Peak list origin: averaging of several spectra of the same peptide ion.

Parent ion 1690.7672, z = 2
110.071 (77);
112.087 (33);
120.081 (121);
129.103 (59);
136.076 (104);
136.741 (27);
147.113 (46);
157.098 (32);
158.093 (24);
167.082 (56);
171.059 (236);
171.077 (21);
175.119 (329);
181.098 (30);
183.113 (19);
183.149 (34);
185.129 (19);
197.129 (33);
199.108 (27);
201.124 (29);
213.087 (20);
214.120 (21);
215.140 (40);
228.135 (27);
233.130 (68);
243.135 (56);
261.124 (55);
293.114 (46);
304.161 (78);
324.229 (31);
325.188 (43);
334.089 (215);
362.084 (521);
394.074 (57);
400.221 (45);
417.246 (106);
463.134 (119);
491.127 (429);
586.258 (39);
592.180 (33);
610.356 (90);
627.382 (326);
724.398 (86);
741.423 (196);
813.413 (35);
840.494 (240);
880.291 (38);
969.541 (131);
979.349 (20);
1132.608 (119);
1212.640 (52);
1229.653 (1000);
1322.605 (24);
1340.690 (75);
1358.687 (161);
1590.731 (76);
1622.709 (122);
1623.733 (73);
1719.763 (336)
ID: NDLSYAGNFLNMM(+15.99)FSTPCEPYEVNPILER (confidence 50%); NDLSYAGNFLNM(+15.99)MFSTPCEPYEVNPILER (confidence 40%)
The doubt is over which residue is modified.
Labelled peaks (top candidate): y1 at 175.119; y2 at 304.161; y3 at 417.246; y5 at 627.382; y6 at 741.423; y7 at 840.494; y8 at 969.541; y9 at 1132.608; y10 at 1229.653; y11 at 1358.687; y1-NH3 at 158.093; y3-NH3 at 400.221; y5-NH3 at 610.356; y6-NH3 at 724.398; y11-H2O at 1340.690; int TP-H2O at 181.098; int LS-H2O at 183.113; int TP at 199.108; int LS at 201.124; int VN at 214.120; int LE-CO at 215.140; int LN at 228.135; int PY-CO at 233.130; int LE at 243.135; int PY at 261.124; int YE at 293.114; int PIL at 324.229; int NPI at 325.188; R-NH3 immonium at 112.087; F immonium at 120.081; Y immonium at 136.076

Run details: The sample under study is from Escherichia coli. Fragmented by HCD.